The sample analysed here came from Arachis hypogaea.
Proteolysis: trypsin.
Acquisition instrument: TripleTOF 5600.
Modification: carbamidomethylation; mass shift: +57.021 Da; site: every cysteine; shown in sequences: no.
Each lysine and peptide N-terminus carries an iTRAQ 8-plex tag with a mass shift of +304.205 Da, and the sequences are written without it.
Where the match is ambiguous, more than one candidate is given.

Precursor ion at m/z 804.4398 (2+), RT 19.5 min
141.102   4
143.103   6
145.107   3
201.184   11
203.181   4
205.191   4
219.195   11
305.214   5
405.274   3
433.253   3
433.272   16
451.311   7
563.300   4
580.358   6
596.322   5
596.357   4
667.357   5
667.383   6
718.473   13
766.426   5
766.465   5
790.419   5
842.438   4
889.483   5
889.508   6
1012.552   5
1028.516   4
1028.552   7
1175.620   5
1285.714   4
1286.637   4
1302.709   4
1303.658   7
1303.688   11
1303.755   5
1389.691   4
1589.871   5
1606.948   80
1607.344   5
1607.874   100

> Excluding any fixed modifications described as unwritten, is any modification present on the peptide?
No reportable modification.

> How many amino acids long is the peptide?
Residue count: 8.

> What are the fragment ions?
y1 +K (451.31); y2 +E (580.36); y6 (1012.55); y7 +Y (1175.62); b1 +Q (433.27); b3 +YA (667.38); b4 +V (766.43); b6 +FD (1028.55); a1 (405.27); precursor (1607.87); tag ion (305.21)

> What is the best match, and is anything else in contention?
QYAVFDEK (0.99)

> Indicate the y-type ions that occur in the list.
y1, y2, y6 and y7.

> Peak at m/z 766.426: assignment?
Assignment for m/z 766.426: b4, i.e. the first 4 residues (QYAV), charge 1+.

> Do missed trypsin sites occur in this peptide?
No missed cleavages.

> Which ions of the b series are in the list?
b1, b3, b4 and b6.